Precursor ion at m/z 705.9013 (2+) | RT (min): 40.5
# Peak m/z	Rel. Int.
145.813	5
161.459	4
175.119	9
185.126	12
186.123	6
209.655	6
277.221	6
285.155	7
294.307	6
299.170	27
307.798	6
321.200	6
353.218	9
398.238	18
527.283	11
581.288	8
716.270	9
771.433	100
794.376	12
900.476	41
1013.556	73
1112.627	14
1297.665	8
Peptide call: IANVLEPGETVLR (0.99)
Formula: C62H107N17O20 | Theoretical neutral mass: 1409.7878 Da | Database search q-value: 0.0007 | Neutral mass: 1409.788 Da | Order taken from the database: I1-A2, P7-L12
Fragment annotation: 175.119 is y1; 185.126 is b2; 285.155 is int ANV; 299.170 is b3; 398.238 is b4; 771.433 is y7; 900.476 is y8; 1013.556 is y9; 1112.627 is y10

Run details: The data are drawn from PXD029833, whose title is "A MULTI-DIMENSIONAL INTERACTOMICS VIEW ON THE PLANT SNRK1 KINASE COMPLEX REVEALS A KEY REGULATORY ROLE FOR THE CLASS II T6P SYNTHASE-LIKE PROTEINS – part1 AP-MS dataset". Sample from Arabidopsis thaliana. Proteins were cut into peptides with trypsin.